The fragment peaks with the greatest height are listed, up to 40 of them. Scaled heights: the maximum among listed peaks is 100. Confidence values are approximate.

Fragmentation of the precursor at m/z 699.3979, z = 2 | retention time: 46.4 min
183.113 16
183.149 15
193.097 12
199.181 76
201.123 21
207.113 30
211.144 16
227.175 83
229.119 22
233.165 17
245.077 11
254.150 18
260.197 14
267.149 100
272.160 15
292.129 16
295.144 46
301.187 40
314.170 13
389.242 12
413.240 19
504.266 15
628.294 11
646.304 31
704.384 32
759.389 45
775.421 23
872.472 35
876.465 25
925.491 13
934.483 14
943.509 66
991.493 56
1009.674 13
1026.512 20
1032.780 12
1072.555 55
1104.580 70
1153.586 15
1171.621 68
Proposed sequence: ILVEALLTEDGPK
Assignment confidence: 99%
Modifications: none; Chemical formula: C63H108N14O21; Theoretical neutral mass: 1396.7813 Da; Precursor error: -0.1 ppm; Intensity explained: 49%; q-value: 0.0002; Protein: SPOR domain-containing protein (CT1496, Q8KCC6); Species: Chlorobaculum tepidum; Neutral mass: 1396.781 Da
Interpreted peaks:
183.113 16 ?
183.149 15 ?
193.097 12 ?
199.181 76 a2
201.123 21 int(VE-CO)
207.113 30 ?
211.144 16 ?
227.175 83 b2
229.119 22 int(VE)
233.165 17 ?
245.077 11 int(ED)
254.150 18 ?
260.197 14 ?
267.149 100 ?
272.160 15 ?
292.129 16 ?
295.144 46 ?
301.187 40 y3
314.170 13 int(EAL)
389.242 12 ?
413.240 19 int(LVEA)
504.266 15 ?
628.294 11 y6-H2O
646.304 31 y6
704.384 32 ?
759.389 45 y7
775.421 23 ?
872.472 35 y8
876.465 25 ?
925.491 13 y9-H2O
934.483 14 ?
943.509 66 y9
991.493 56 ?
1009.674 13 ?
1026.512 20 ?
1032.780 12 ?
1072.555 55 y10
1104.580 70 ?
1153.586 15 ?
1171.621 68 y11
Likely also present: FFIDTASLDEIK (2+, m/z 699.86): y2 260.197, b2 295.144, y3 389.242, y4 504.266, y6 704.384, y7 775.421, y8 876.465, y9 991.493, y10 1104.580

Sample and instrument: Organism: Chlorobaculum tepidum TLS. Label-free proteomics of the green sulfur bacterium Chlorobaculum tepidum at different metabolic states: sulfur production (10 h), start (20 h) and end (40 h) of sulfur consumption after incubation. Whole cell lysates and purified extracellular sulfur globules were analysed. Conditions of this sample: material: extracellular sulfur globules; time: 40 hours post incubation. Digestion was done with trypsin. Fragmented by HCD.